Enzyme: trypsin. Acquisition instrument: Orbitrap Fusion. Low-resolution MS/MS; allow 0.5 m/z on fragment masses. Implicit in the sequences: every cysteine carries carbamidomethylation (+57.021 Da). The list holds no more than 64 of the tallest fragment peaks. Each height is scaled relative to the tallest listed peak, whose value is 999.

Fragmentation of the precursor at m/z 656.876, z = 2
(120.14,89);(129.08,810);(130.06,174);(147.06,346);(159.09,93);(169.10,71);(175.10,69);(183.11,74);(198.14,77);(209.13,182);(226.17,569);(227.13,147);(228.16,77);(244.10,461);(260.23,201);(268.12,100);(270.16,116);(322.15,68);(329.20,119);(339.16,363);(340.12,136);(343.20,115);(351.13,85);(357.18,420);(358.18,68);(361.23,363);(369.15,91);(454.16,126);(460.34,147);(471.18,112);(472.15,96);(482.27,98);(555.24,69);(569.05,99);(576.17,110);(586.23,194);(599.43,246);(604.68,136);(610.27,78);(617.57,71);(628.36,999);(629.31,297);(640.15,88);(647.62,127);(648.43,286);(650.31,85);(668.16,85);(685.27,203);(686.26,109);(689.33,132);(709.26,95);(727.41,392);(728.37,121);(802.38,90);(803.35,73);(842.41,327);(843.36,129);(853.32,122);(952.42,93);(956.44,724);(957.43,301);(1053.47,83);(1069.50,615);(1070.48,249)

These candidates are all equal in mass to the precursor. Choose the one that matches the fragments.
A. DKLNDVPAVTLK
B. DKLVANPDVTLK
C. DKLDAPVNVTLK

Choose A, DKLNDVPAVTLK.

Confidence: confident, 99%
Annotated peaks: {"628.36": "y6", "129.08": "y1-H2O", "956.44": "y9", "1069.50": "y10", "226.17": "b2-H2O", "244.10": "b2", "357.18": "b3", "727.41": "y7", "339.16": "b3-H2O", "361.23": "y3", "147.06": "y1", "842.41": "y8", "957.43": "y9 iso1", "629.31": "y6 iso1", "1070.48": "y10 iso1", "599.43": "y11²⁺", "685.27": "b6", "260.23": "y2", "586.23": "b5", "460.34": "y4", "843.36": "y8 iso1", "454.16": "b4-NH3", "853.32": "b8", "728.37": "y7 iso1", "329.20": "a3", "343.20": "y3-H2O or b6²⁺", "471.18": "b4", "686.26": "b6 iso1", "952.42": "b9", "1053.47": "b10", "610.27": "y6-H2O", "358.18": "b3 iso1"}